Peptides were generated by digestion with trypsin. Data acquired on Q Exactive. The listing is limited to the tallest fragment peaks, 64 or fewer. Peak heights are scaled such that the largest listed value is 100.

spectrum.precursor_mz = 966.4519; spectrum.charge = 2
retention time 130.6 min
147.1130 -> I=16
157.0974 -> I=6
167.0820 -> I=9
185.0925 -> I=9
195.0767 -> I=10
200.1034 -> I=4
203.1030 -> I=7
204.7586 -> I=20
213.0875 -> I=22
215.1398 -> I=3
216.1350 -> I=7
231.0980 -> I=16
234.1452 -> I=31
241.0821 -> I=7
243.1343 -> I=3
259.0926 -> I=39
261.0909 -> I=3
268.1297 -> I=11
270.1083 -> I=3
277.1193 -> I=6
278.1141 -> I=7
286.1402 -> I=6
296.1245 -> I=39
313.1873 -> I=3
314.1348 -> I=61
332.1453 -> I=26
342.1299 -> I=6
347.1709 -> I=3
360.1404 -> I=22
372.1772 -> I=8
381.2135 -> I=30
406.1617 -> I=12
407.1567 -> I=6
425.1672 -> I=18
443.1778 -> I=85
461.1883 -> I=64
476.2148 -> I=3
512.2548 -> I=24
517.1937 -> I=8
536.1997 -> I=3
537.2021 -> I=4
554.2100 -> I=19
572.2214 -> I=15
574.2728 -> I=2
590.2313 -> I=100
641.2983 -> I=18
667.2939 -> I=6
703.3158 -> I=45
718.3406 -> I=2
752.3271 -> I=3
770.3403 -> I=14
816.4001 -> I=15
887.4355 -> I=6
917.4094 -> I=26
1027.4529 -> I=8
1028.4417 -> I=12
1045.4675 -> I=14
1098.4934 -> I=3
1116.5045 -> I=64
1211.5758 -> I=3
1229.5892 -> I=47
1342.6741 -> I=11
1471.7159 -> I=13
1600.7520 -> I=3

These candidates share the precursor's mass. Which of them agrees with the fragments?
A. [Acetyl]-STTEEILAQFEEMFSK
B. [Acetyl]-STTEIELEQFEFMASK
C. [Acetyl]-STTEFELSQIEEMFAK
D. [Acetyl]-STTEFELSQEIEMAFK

A

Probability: 0.99
Assignments:
- 147.1130: y1
- 200.1034: internal-AQ
- 203.1030: a2
- 213.0875: b2-H2O
- 215.1398: internal-EI-CO
- 216.1350: y2-H2O
- 231.0980: b2
- 234.1452: y2
- 241.0821: internal-EE-H2O
- 243.1343: internal-EI
- 259.0926: internal-EE
- 261.0909: internal-EM
- 277.1193: internal-FE
- 313.1873: internal-LAQ
- 314.1348: b3-H2O
- 332.1453: b3
- 342.1299: internal-TEE-H2O
- 347.1709: internal-AQF
- 360.1404: internal-TEE
- 372.1772: internal-EEI
- 381.2135: y3
- 406.1617: internal-FEE
- 443.1778: b4-H2O
- 461.1883: b4
- 476.2148: internal-AQFE
- 512.2548: y4
- 537.2021: internal-FEEM
- 572.2214: b5-H2O
- 590.2313: b5
- 641.2983: y5
- 703.3158: b6
- 752.3271: y6-H2O
- 770.3403: y6
- 816.4001: b7
- 887.4355: b8
- 917.4094: y7
- 1027.4529: y8-H2O
- 1028.4417: y8-NH3
- 1045.4675: y8
- 1098.4934: y9-H2O
- 1116.5045: y9
- 1211.5758: y10-H2O
- 1229.5892: y10
- 1342.6741: y11
- 1471.7159: y12
- 1600.7520: y13